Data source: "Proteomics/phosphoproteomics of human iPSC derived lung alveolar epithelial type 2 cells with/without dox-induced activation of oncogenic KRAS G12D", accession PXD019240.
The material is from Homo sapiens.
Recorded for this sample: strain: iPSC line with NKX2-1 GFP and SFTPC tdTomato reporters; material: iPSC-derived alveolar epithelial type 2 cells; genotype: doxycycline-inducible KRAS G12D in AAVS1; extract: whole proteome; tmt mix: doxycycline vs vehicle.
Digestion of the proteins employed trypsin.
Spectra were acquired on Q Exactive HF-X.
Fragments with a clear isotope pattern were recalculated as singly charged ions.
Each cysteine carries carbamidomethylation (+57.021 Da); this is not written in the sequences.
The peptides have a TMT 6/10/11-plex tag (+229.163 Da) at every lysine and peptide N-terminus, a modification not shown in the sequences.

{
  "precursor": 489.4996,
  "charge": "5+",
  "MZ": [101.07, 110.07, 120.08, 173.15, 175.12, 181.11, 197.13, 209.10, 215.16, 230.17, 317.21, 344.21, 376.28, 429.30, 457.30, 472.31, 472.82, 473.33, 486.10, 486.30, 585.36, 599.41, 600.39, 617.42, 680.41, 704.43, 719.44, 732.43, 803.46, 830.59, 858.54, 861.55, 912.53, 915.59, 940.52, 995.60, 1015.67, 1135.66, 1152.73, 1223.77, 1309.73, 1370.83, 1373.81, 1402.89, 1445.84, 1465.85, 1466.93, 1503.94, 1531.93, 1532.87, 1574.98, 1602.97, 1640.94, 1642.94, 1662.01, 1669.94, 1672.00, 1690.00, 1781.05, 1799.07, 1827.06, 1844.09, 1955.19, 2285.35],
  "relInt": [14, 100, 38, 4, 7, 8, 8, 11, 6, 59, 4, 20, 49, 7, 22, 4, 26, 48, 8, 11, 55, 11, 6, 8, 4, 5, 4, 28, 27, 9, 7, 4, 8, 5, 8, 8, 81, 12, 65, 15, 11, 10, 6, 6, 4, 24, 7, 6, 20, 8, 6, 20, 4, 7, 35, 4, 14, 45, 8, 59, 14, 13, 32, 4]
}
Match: SLEKEKEASHQLK (prob. 99%)
Mods: only the fixed ones; Formula: C97[13C]16H191N23[15N]4O31; Precursor error: -0.1 ppm; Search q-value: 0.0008; Protein match: Early endosome antigen 1 (EEA1, Q15075); Protein positions: 918-930; Observed mass: 2442.462 Da
Fragment assignments:
  376.28 y1
  617.42 y3
  317.21 b1
  1402.89 b6
  1531.93 b7
  1602.97 b8
  1690.00 b9
  1827.06 b10
  599.41 y3-H2O
  600.39 y3-NH3
  1672.00 b9-H2O
  1503.94 a7
  1574.98 a8
  1662.01 a9
  1799.07 a10
  486.10 precursor-NH3^5
  101.07 Q immonium
  110.07 H immonium
  230.17 whole tag
  486.30 precursor-NH3^5 M+1